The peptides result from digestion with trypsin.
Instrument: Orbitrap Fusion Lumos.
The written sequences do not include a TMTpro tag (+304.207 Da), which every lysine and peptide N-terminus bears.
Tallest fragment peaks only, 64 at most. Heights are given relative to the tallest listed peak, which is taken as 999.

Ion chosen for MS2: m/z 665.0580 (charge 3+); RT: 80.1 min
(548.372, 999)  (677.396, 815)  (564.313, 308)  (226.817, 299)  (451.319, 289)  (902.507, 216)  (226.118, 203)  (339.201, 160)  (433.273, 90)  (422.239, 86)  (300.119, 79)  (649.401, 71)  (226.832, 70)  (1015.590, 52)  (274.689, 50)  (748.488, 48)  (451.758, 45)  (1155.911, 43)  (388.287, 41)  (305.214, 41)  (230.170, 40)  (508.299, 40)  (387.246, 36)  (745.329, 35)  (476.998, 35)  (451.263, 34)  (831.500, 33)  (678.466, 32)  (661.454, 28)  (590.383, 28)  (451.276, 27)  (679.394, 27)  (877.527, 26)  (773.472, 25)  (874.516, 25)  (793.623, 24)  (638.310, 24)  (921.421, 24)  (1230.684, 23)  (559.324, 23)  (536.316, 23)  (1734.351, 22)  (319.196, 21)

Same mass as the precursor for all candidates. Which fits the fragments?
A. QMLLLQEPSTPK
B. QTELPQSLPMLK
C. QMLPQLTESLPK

C fits best.

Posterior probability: 99%
Marked peaks: 226.118: int PQ, 274.689: y2(2+), 305.214: cleaved tag, 339.201: int LPQ, 433.273: b1, 451.319: y1, 536.316: a2, 548.372: y2, 564.313: b2, 649.401: a3, 661.454: y3, 677.396: b3, 748.488: y4, 874.516: a5, 877.527: y5, 902.507: b5, 1015.590: b6